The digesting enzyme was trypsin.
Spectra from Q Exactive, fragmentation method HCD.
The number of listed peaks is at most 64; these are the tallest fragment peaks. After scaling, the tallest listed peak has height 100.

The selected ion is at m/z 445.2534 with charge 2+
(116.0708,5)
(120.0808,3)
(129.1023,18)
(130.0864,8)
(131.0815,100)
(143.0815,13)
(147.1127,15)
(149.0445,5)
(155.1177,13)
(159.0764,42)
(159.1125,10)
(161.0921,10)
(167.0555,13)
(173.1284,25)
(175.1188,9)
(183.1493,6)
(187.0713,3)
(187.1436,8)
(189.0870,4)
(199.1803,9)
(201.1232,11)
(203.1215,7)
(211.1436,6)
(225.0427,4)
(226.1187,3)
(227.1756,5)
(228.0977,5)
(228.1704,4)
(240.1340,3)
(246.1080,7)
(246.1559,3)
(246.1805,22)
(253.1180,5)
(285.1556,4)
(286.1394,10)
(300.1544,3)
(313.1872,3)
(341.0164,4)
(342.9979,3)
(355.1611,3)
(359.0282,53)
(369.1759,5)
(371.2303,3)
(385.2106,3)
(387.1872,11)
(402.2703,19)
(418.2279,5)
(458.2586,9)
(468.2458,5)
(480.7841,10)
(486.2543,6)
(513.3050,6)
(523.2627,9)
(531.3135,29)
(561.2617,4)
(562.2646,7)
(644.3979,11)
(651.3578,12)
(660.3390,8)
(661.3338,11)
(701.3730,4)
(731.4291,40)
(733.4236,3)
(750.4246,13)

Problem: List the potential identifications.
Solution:
1) SASIEGVVK (0.99)

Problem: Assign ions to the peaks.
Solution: 131.08: a2, 159.08: b2, 731.43: y7, 531.31: y5, 173.13: internal SI-CO, 246.18: y2, 402.27: y4, 129.10: y1-H2O, 147.11: y1, 644.40: y6, 201.12: internal SI, 387.19: internal SIEG, 286.14: internal EGV, 130.09: y1-NH3, 246.11: b3, 513.31: y5-H2O, 228.10: b3-H2O, 228.17: y2-H2O, 385.21: internal EGVV, 187.07: internal EG, 300.15: internal IEG

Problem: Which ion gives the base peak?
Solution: The peak at m/z 131.0815 belongs to a2, i.e. the first 2 residues (SA), charge 1+, minus CO.

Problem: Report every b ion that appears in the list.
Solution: b2 and b3.